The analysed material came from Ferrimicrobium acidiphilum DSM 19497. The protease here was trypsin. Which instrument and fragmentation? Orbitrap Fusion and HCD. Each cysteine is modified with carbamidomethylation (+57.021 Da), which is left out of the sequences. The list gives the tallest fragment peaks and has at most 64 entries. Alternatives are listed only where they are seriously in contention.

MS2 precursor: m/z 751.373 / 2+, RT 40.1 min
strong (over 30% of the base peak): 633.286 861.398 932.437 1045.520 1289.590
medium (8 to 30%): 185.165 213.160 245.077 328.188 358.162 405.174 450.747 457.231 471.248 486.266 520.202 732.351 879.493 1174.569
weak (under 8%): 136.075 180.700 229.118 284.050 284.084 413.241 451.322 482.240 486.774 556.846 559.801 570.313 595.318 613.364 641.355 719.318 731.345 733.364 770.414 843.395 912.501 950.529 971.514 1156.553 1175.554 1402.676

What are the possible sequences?
#1 VLDELAEVLDRDD | 0.99

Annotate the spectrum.
| m/z | ion |
|---|---|
| 185.17 | a2 |
| 213.16 | b2 |
| 229.12 | int LD |
| 245.08 | int DE |
| 328.19 | b3 |
| 358.16 | int LDE |
| 405.17 | y3 |
| 413.24 | int LAEV |
| 457.23 | b4 |
| 471.25 | int LDEL |
| 520.20 | y4 |
| 570.31 | b5 |
| 633.29 | y5 |
| 641.36 | b6 |
| 732.35 | y6 |
| 843.40 | y7-18 |
| 861.40 | y7 |
| 932.44 | y8 |
| 1045.52 | y9 |
| 1156.55 | y10-18 |
| 1174.57 | y10 |
| 1289.59 | y11 |
| 1402.68 | y12 |

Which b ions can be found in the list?
b2, b3, b4, b5 and b6.

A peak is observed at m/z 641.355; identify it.
m/z 641.355 is due to b6, that is, the first 6 residues (VLDELA), charge 1+.